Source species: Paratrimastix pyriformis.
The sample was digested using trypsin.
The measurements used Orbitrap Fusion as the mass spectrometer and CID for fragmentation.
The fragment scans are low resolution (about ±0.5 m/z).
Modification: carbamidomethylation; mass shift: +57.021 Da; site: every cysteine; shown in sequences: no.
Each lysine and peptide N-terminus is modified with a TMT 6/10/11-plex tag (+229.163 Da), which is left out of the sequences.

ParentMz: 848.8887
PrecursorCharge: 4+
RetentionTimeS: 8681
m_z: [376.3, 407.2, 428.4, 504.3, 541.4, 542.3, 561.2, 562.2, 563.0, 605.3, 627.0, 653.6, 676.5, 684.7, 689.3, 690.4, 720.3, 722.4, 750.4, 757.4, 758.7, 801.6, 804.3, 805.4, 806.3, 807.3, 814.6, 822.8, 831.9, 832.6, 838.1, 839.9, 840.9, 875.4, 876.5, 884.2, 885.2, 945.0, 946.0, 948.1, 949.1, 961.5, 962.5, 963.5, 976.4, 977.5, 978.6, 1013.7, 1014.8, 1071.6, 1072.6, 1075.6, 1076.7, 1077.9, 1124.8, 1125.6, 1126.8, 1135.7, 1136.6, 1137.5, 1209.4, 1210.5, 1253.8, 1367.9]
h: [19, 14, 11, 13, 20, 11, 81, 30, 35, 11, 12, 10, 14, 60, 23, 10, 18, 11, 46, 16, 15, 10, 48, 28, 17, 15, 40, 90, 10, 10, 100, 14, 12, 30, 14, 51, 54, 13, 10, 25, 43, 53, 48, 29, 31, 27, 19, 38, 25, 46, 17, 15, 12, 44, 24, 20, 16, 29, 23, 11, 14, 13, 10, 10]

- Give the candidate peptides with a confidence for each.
  VVLSEGFYQDMQAPMCTMVTADQPECR
Probability correct: 0.99

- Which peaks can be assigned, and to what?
  428.4 -> b2; 541.4 -> b3; 561.2 -> y4; 562.2 -> y4 isotope; 689.3 -> y5; 690.4 -> y5 isotope; 757.4 -> b5; 804.3 -> y6; 805.4 -> y6 isotope; 814.6 -> b6; 875.4 -> y7; 876.5 -> y7 isotope; 884.2 -> y15(2+); 948.1 -> y16(2+); 961.5 -> b7; 976.4 -> y8; 1013.7 -> y17(2+); 1075.6 -> y9; 1076.7 -> y9 isotope; 1124.8 -> b8; 1125.6 -> b8 isotope; 1209.4 -> b19(2+)